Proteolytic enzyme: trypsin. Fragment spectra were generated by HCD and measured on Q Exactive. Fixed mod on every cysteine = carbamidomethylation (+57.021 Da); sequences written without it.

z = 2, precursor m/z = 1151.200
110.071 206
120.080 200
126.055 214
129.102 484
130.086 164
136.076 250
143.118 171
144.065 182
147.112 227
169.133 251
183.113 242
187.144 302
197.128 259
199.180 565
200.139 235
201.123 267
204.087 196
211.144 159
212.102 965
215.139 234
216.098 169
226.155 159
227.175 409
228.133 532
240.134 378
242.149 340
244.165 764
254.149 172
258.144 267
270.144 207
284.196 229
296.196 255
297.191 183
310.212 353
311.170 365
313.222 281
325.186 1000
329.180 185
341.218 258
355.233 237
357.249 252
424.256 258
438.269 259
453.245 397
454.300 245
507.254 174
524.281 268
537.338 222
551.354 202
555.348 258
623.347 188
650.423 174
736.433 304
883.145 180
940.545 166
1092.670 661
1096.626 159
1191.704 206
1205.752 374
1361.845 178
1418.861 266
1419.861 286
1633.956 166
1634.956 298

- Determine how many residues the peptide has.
  Its length is 23 residues.

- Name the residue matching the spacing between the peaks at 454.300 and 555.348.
  The gap comes to 101.048. The residue that fits is threonine (T), residue mass 101.048.

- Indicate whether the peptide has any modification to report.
  No, none to report.

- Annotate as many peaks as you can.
  147.11: y1 +K, 244.17: y2 +P, 357.25: y3 +L, 1092.67: y10, 1205.75: y11 +L, 1361.85: y13 +GV, 1418.86: y14 +G, 1633.96: y16 +SQ, 227.18: b2 +LL, 355.23: b4 +AG, 454.30: b5 +V, 555.35: b6 +T, 940.55: b10, 1096.63: b12 +GV, 129.10: y1-H2O, 130.09: y1-NH3, 226.16: y2-H2O, 537.34: b6-H2O, 650.42: b7-H2O, 1191.70: b13-H2O, 199.18: a2, 228.13: internal AGV, 240.13: internal GVT-H2O, 242.15: internal LAG, 258.14: internal GVT, 284.20: internal AVL, 310.21: internal VLP, 311.17: internal ISQ-H2O, 325.19: internal LPN, 329.18: internal ISQ, 341.22: internal LAGV, 424.26: internal VLPN, 438.27: internal LPNI, 453.25: internal PNIQ, 524.28: internal PNIQA, 623.35: internal PNIQAV, 1419.86: y14 13C, 1634.96: y16 13C

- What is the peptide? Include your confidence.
  1. LLAGVTISQGGVLPNIQAVLLPK 99%

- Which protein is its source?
  Histone H2A (Bm7654, A0A1P6CD63), residues 98 to 120.

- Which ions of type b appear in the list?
  b2, b4, b5, b6, b10 and b12.